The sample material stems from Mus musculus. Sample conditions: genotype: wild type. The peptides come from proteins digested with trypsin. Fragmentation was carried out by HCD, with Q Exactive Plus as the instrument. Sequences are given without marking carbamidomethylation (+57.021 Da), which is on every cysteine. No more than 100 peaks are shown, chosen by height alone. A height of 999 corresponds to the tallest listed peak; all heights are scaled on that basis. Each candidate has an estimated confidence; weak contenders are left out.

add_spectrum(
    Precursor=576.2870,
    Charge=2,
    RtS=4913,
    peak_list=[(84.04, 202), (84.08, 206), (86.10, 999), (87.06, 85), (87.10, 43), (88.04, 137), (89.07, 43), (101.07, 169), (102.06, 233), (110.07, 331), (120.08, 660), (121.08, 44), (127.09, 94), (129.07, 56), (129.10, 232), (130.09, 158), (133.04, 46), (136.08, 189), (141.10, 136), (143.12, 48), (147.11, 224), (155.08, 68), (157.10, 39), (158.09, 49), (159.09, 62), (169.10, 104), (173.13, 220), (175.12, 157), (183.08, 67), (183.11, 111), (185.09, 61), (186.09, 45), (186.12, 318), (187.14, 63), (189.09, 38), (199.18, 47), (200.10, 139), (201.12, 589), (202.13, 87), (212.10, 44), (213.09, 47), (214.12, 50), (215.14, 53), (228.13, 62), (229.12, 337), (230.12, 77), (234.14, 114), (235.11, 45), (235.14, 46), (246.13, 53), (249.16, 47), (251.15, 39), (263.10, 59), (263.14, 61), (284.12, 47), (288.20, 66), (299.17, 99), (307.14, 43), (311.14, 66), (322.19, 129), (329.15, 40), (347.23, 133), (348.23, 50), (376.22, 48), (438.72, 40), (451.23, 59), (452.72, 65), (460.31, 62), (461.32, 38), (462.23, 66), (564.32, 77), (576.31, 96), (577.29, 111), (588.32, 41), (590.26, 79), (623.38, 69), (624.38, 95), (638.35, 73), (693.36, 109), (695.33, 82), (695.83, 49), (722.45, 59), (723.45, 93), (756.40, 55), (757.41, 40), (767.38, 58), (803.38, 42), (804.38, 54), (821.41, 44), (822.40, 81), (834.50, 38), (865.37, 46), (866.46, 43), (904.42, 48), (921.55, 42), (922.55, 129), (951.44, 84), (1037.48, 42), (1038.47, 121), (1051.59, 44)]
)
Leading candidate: LSEQ[Deamidated]ELEFR (0.90)
Modifications: deamidation on Q4; Chemical formula: C50H78N12O19; Calculated monoisotopic mass: 1150.5506 Da; Matched intensity: 38%; Cleavages seen: 8 of 8; Source protein: MICOS complex subunit Mic60 (Immt, Q8CAQ8); Position in protein: 516-524; Protein's organism: Mus musculus
Peak annotations: imm. E-H2O = 84.04; imm. L/I = 86.10; imm. L/I 13C = 87.10; imm. E = 102.06; imm. F = 120.08; imm. F 13C = 121.08; y(1)-NH3 = 158.09; a(2) = 173.13; y(1) = 175.12; b(2)-H2O = 183.11; b(2) = 201.12; b(2) 13C = 202.13; y(2) = 322.19; y(3) = 451.23; y(4) = 564.32; y(5) = 693.36; y(6)-H2O = 804.38; y(6) = 822.40; y(7) = 951.44; y(8) = 1038.47